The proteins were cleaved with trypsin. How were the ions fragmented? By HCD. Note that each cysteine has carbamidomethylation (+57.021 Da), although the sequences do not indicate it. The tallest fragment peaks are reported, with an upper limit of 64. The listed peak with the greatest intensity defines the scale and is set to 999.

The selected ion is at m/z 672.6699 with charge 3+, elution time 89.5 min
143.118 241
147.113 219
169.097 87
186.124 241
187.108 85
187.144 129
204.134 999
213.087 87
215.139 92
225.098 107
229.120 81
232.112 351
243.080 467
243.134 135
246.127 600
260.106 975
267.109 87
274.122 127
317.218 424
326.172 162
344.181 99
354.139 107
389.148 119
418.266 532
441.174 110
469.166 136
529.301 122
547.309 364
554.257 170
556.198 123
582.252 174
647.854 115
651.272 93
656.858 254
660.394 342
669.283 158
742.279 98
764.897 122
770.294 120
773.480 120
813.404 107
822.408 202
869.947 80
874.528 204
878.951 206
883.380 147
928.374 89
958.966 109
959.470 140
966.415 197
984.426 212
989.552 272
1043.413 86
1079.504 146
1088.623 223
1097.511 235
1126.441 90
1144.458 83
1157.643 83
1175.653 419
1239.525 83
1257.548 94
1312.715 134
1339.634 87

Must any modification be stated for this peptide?
Negative.

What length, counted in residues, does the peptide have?
Length: 18 residues.

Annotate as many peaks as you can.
{"y1 +K": 147.113, "y2 +G": 204.134, "y3 +L": 317.218, "y4 +T": 418.266, "y5 +E": 547.309, "y6 +L": 660.394, "y7 +L": 773.480, "y8 +T": 874.528, "y9 +D": 989.552, "y10 +V": 1088.623, "y11 +S": 1175.653, "y12 +H": 1312.715, "y12²⁺": 656.858, "y14²⁺ +SE": 764.897, "y15²⁺ +D": 822.408, "y16²⁺ +I": 878.951, "y17²⁺ +C": 958.966, "b2 +VC": 260.106, "y2-H2O": 186.124, "y2-NH3": 187.108, "y5-H2O": 529.301, "y11-H2O": 1157.643, "y12-H2O²⁺": 647.854, "y15-H2O²⁺": 813.404, "y16-H2O²⁺": 869.947, "a2": 232.112, "TL-CO internal": 187.144, "TL internal": 215.139, "HS internal": 225.098, "ID internal": 229.120, "LE internal": 243.134, "CI-CO internal": 246.127, "EH internal": 267.109, "CI internal": 274.122, "LET-H2O internal": 326.172, "LET internal": 344.181, "SEH internal": 354.139, "CID internal": 389.148, "SEHS internal": 441.174, "DSEH internal": 469.166, "y17²⁺ iso1": 959.470}

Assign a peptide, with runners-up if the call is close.
VCIDSEHSVDTLLETLGK
P(correct): 99%